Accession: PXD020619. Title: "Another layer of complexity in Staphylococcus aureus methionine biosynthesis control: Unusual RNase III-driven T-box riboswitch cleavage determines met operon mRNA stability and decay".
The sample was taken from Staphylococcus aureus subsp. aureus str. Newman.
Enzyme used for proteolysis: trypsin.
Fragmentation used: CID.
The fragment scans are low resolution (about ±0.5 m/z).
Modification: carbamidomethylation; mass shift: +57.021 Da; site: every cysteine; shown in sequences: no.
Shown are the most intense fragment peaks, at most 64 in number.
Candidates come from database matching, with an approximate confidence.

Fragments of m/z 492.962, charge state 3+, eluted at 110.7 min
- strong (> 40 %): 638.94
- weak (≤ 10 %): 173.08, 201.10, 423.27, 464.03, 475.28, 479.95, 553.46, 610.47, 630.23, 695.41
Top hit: SLGNFILVHDIIK[Label:13C(6)15N(2)] (firm)
Calculated monoisotopic mass: 1475.8591 Da; Bonds covered: 3 of 12; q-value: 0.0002; Precursor neutral mass: 1475.864 Da; Order not fixed by the main ion series: N4-K13
Peak labels:
mz,ion
173.08,a2
201.10,b2
464.03,y12+++
610.47,y10++
638.94,y11++